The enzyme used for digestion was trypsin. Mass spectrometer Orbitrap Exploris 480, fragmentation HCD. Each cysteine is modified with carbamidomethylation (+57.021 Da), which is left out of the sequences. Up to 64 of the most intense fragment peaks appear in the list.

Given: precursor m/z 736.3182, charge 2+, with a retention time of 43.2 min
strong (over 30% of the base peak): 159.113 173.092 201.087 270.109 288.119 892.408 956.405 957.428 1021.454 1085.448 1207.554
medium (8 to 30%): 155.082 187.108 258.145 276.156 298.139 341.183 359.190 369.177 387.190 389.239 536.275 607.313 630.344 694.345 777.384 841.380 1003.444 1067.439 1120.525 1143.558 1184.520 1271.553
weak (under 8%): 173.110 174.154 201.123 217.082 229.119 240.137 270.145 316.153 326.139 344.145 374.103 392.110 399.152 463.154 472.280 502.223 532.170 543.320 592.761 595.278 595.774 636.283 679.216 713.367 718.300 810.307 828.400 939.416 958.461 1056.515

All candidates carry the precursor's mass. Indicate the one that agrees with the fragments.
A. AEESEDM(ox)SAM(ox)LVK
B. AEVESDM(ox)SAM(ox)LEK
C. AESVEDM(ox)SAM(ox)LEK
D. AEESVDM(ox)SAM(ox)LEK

Answer: C, AESVEDM(ox)SAM(ox)LEK. Number of matched b and y ions: 3 for A, 10 for B, 15 for C and 10 for D.

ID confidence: confident
Annotation: y2 276.156 | y3 389.239 | y4 536.275 | y5 607.313 | y6 694.345 | y7 841.380 | y8 956.405 | y9 1085.448 | y10 1184.520 | y10^2+ 592.761 | y11 1271.553 | y11^2+ 636.283 | b2 201.087 | b3 288.119 | b4 387.190 | y2-18 258.145 | y4-64 472.280 | y6-64 630.344 | y7-64 777.384 | y8-64 892.408 | y9-64 1021.454 | y9-18 1067.439 | y10-64 1120.525 | y11-64 1207.554 | b3-18 270.109 | b4-18 369.177 | a2 173.092 | a4 359.190 | int(SV-28) 159.113 | int(SV) 187.108 | int(VE-28) 201.123 | int(ES) 217.082 | int(VE) 229.119 | int(ESV-18) 298.139 | int(ESV) 316.153 | int(VED) 344.145 | int(EDM(ox)-18) 374.103 | int(EDM(ox)) 392.110